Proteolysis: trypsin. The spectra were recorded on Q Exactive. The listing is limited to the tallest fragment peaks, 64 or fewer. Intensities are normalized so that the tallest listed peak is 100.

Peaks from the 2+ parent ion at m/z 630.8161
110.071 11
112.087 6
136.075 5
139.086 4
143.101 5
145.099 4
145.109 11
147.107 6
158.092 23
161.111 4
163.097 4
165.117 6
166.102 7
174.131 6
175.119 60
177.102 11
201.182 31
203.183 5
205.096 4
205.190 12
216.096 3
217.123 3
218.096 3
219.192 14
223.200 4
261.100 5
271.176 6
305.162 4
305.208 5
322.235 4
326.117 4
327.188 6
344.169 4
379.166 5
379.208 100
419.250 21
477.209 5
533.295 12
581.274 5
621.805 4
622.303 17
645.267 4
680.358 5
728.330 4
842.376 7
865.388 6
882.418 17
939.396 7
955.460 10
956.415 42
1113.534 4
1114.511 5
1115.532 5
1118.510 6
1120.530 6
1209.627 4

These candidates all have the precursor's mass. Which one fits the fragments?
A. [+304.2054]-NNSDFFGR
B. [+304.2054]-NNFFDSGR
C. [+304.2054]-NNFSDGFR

Candidate C. Series b and y, matched ions: 7 for A, 7 for B and 9 for C.

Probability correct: 0.90
Identified fragments: {"y1": 175.119, "y3": 379.208, "y5": 581.274, "y6": 728.330, "y7": 842.376, "b1": 419.250, "b2": 533.295, "b3": 680.358, "b5": 882.418, "y1-NH3": 158.092, "y2-NH3": 305.162, "y4-NH3": 477.209, "b5-NH3": 865.388, "p-H2O^2": 621.805, "p-NH3^2": 622.303, "internal-GF-CO": 177.102, "internal-GF": 205.096, "imm R-NH3": 112.087, "cleaved tag": 305.208}